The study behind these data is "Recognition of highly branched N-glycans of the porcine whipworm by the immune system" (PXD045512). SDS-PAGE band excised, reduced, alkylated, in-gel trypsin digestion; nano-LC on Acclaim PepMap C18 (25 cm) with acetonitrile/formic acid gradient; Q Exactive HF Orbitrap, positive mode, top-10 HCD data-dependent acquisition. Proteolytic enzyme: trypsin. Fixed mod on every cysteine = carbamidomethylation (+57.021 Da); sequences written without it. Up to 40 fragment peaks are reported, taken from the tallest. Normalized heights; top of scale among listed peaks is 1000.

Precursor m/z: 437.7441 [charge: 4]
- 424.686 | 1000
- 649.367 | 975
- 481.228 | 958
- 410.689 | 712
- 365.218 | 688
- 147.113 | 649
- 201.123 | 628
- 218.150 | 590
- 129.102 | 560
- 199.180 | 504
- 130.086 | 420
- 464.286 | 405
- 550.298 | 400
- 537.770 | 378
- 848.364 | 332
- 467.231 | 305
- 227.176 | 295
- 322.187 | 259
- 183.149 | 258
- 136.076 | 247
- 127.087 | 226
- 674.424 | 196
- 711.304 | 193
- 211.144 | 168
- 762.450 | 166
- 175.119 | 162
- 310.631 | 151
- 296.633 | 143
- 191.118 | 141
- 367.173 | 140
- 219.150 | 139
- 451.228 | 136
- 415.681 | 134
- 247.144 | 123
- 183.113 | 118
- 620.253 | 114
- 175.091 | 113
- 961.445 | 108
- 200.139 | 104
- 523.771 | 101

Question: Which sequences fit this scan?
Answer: DIGHSNSHLLPLVFAK, probability 99%

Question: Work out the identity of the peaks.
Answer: [(129.102, "y1-H2O"), (130.086, "y1-NH3"), (147.113, "y1"), (183.113, "y3++"), (183.149, "int. LP-CO"), (199.180, "int. LL-CO"), (200.139, "y2-H2O"), (201.123, "a2"), (211.144, "int. LP"), (218.150, "y2"), (219.150, "int. VF-CO"), (227.176, "int. LL"), (247.144, "int. VF"), (365.218, "y3"), (415.681, "b8-H2O++"), (424.686, "b8++"), (464.286, "y4"), (481.228, "b9++"), (537.770, "b10++"), (674.424, "y6"), (711.304, "b7"), (848.364, "b8"), (961.445, "b9")]